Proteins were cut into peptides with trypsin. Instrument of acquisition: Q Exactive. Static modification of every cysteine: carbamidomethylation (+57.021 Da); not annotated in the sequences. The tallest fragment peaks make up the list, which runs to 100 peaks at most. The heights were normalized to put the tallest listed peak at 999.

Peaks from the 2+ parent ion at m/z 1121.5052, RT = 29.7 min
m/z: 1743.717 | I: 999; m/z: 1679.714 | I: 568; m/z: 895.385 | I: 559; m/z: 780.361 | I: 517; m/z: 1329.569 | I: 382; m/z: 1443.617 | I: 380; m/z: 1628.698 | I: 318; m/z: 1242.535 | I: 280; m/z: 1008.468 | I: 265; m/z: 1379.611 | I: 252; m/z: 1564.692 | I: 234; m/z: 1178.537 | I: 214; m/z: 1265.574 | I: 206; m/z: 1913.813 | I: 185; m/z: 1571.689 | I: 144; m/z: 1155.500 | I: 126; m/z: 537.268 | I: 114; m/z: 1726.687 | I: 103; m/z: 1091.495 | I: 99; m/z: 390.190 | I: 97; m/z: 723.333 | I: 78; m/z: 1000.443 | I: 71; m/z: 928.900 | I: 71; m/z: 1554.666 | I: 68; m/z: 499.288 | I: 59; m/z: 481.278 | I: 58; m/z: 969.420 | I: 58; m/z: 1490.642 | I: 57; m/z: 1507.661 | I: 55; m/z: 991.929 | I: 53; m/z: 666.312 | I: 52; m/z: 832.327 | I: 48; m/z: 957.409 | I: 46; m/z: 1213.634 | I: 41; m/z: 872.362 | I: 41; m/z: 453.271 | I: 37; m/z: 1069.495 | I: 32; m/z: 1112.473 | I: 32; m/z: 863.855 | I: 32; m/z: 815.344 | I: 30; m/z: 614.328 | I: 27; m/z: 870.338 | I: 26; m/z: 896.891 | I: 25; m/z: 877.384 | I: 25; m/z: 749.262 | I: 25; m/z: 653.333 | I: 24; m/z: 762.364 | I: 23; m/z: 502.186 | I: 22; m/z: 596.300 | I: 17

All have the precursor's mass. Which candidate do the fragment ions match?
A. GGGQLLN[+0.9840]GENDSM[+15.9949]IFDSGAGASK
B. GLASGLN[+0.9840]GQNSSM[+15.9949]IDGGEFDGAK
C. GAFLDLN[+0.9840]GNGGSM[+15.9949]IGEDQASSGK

Option B.

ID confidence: 0.98
Ions assigned:
mz,ion
1743.717,y17
1679.714,y17-CH4SO
895.385,y9
780.361,y8
1329.569,y13
1443.617,y14
1628.698,y16
1242.535,y12
1008.468,y10
1379.611,y14-CH4SO
1564.692,y16-CH4SO
1178.537,y12-CH4SO
1265.574,y13-CH4SO
1913.813,y19
1571.689,y15
1155.500,y11
537.268,y5
1726.687,y17-NH3
723.333,y7
928.900,y18++
499.288,b6
481.278,b6-H2O
1507.661,y15-CH4SO
991.929,y20-H2O++
666.312,y6
957.409,y19++
872.362,y17++
1069.495,b12-H2O
863.855,y17-NH3++
653.333,b8-H2O
596.300,b7-H2O